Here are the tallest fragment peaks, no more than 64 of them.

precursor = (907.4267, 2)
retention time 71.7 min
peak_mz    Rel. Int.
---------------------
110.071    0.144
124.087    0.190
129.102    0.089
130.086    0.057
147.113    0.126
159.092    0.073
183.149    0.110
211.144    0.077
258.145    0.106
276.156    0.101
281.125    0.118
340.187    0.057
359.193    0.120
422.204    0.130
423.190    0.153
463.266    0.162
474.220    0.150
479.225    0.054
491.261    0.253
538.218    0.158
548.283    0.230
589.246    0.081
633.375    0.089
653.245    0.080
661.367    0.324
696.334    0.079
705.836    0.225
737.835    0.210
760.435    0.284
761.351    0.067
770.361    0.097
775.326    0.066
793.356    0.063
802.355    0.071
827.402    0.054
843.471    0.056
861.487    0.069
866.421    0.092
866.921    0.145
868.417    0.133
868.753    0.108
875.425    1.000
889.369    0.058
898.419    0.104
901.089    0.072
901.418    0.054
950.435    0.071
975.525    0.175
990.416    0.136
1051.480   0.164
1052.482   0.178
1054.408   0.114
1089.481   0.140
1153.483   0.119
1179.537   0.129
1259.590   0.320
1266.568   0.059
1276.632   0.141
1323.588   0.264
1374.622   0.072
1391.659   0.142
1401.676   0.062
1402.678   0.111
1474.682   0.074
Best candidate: PIEHGIITNWDDM(+15.99)EK
Match confidence: almost certain, 99%
Modified residues: oxidation on M13
Calculated mass: 1812.8353 Da
Mass error: +2.0 ppm
Bonds covered: 10 of 14
Cleavage: one end was not made by the enzyme
Stretches of unproven order: P1-I2, H4-I7
Identified fragments: 875.425 = p-CH4SO++; 760.435 = b7; 705.836 = y12-CH4SO++; 737.835 = y12++; 975.525 = b9; 538.218 = y4; 423.190 = y3; 474.220 = y4-CH4SO; 110.071 = imm(H); 1391.659 = b12; 1276.632 = b11; 990.416 = y8-CH4SO; 147.113 = y1; 359.193 = y3-CH4SO; 1054.408 = y8; 183.149 = a2; 258.145 = y2-H2O; 898.419 = p-H2O++; 276.156 = y2; 770.361 = y13-CH4SO++; 129.102 = y1-H2O; 589.246 = y5-CH4SO; 653.245 = y5; 696.334 = b12++; 211.144 = b2; 159.092 = imm(W); 1374.622 = b12-NH3; 802.355 = y13++; 861.487 = b8; 775.326 = y6-CH4SO; 793.356 = y13-H2O++; 889.369 = y7-CH4SO; 130.086 = y1-NH3; 340.187 = b3; 843.471 = b8-H2O

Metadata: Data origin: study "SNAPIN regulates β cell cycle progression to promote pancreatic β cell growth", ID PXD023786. The sample derives from Mus musculus. The study asks how SNAPIN promotes pancreatic beta cell growth. Flag-tagged SNAPIN or an empty vector was expressed in mouse Min6 beta cells and immunoprecipitated with Flag beads in triplicate, and the bound proteins were identified by LC-MS/MS to find SNAPIN-interacting proteins. Recorded for this sample: strain: Min6; material: pancreatic beta cell line cells; treatment: anti-Flag pull-down; extract: Flag immunoprecipitation eluate. Proteins were subjected to digestion with trypsin. These are HCD spectra acquired on Orbitrap Fusion Lumos.